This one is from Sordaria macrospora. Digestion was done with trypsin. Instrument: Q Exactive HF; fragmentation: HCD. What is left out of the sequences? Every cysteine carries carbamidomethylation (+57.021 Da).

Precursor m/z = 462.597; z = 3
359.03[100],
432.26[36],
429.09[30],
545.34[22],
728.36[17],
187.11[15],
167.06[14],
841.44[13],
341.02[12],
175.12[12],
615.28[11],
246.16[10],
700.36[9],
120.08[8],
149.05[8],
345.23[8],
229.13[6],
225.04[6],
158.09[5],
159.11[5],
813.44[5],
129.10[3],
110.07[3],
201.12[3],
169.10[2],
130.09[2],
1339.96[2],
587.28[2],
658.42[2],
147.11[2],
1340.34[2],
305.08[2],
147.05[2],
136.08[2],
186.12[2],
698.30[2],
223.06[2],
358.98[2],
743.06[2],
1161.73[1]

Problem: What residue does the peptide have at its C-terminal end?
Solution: Arginine [R].

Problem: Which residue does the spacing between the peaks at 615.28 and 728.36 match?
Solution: It works out to 113.08, which fits leucine or isoleucine (L/I) (residue mass 113.08).

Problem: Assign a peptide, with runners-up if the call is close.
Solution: DVDRELLLSVAR
P(correct): 0.99
Competing matches: none

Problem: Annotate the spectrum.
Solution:
y1-NH3: 158.09
y1: 175.12
a2: 187.11
int. LS: 201.12
y2-NH3: 229.13
y2: 246.16
y3: 345.23
y4: 432.26
y5: 545.34
a5: 587.28
b5: 615.28
y6: 658.42
a6: 700.36
b6: 728.36
a7: 813.44
b7: 841.44

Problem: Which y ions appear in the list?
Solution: y1, y2, y3, y4, y5 and y6.

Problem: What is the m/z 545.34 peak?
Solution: m/z 545.34 is labelled y5, which refers to the last 5 residues (LSVAR), charge 1+.

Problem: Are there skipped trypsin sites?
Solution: No cut occurred after R4, so the count is 1.